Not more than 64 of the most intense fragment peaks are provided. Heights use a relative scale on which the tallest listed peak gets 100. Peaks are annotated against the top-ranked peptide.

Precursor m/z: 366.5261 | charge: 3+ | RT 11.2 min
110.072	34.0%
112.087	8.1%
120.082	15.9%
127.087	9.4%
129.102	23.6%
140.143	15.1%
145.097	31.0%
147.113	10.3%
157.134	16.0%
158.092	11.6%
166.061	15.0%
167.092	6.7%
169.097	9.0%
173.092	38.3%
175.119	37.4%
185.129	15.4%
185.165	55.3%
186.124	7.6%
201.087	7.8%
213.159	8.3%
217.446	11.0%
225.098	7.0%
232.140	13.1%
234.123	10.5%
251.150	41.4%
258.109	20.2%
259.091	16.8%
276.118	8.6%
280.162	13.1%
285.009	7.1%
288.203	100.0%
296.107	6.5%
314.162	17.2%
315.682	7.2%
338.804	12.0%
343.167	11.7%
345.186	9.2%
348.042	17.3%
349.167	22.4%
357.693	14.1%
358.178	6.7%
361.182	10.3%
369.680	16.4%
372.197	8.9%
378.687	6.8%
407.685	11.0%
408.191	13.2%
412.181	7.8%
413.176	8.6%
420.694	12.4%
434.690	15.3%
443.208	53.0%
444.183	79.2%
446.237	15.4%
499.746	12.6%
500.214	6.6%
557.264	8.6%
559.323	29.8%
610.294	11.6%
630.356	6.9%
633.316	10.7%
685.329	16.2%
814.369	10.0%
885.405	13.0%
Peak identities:
y2 +QE: 276.12
y3 +H: 413.18
y4 +S: 500.21
y5 +K[Carbamidomethyl]: 685.33
y5++: 343.17
y6 +E: 814.37
y6++: 407.69
y7 +A: 885.41
y7++: 443.21
y8++ +I: 499.75
b2 +VI: 213.16
y2-H2O: 258.11
y2-NH3: 259.09
y7-NH3++: 434.69
a2: 185.17
imm(H): 110.07
Candidates, best first:
1. VIAEK[Carbamidomethyl]SHQE (0.85)
PTMs: carbamidomethylation on K5
Chemical formula: C46H76N14O17
Mass error: +4.7 ppm
Share of listed intensity explained: 27%
Bonds covered: 7 of 8
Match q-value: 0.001
Source protein: Insulin-induced gene 2 protein (INSIG2, Q9Y5U4)
Precursor neutral mass: 1096.556 Da
Residues the ladder does not order: Q8-E9

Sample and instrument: The material is from Homo sapiens. Proteolysis was carried out with trypsin. Fragmentation: HCD; instrument: Q Exactive.